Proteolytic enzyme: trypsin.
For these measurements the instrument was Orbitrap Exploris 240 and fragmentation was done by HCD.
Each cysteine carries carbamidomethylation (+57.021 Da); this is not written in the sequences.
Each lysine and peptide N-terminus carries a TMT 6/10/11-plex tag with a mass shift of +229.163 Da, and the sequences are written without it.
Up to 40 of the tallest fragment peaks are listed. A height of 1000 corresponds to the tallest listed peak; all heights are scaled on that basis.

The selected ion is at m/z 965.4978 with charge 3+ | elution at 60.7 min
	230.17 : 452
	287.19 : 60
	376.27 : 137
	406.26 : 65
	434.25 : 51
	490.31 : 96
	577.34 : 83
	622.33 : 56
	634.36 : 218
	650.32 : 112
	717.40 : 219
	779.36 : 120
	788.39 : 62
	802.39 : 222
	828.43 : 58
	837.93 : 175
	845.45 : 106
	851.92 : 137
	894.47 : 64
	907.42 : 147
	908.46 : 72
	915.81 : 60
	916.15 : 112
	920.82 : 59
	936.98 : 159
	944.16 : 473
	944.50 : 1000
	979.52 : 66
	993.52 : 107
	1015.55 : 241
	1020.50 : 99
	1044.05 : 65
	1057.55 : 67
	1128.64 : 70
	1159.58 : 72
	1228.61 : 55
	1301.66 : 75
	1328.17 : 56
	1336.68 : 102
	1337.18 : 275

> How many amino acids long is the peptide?
22 residues long.

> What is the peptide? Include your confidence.
1. GFSEEQLRQGQNVIGLQM[+15.9949]GSNK | 0.99

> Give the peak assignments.
376.27 [y1 +K] | 490.31 [y2 +N] | 577.34 [y3 +S] | 634.36 [y4 +G] | 287.19 [b1 +G] | 434.25 [b2 +F] | 650.32 [b4 +SE] | 779.36 [b5 +E] | 907.42 [b6 +Q] | 1020.50 [b7 +L] | 802.39 [b12^2] | 851.92 [b13^2 +V] | 908.46 [b14^2 +I] | 936.98 [b15^2 +G] | 993.52 [b16^2 +L] | 1057.55 [b17^2 +Q] | 1159.58 [b19^2 +M[+15.9949]G] | 717.40 [y5-CH4SO] | 845.45 [y6-CH4SO] | 1015.55 [y8-CH4SO] | 1128.64 [y9-CH4SO] | 406.26 [a2] | 622.33 [a4] | 944.16 [precursor-CH4SO^3] | 230.17 [tag ion] | 944.50 [precursor-CH4SO^3 iso1]

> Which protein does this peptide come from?
Transgelin-3 (Tagln3, Q9R1Q8), residues 161 to 182.

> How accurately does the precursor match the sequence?
Compared with the calculated m/z (965.5113), the error amounts to -14.0 ppm.